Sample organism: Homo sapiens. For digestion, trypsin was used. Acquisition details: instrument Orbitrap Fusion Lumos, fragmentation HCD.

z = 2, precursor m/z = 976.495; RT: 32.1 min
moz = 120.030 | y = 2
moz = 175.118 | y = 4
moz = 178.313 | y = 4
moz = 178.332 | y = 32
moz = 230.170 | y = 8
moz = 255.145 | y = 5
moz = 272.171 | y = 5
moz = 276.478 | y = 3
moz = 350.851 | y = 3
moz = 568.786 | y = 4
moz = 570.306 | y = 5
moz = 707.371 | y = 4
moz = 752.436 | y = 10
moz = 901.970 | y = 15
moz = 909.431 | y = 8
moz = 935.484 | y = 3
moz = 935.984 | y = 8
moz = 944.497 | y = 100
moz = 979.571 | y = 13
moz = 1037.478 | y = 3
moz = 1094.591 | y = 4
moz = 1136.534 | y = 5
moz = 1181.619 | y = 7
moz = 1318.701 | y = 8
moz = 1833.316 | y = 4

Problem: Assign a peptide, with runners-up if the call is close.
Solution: [TMT6plex]-M[Oxidation]QEHSDQVPVGNIPR
Estimated probability: 0.99
Not ruled out: -

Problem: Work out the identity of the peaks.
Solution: y1 at 175.118 | whole tag at 230.170 | y2-17 at 255.145 | y2 at 272.171 | b3-64 at 570.306 | y7 at 752.436 | precursor-64(2+) at 944.497 | y9 at 979.571 | b7-64 at 1037.478 | y10 at 1094.591 | y11 at 1181.619 | y12 at 1318.701

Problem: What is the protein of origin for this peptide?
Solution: DNA replication licensing factor MCM7 (MCM7, P33993), residues 237 to 251.

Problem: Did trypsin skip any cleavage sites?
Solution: No missed cleavages.

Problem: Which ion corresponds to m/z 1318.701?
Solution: What appears at m/z 1318.701 is y12, namely the last 12 residues (HSDQVPVGNIPR), charge 1+.

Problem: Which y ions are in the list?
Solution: y1, y2, y7, y9, y10, y11 and y12.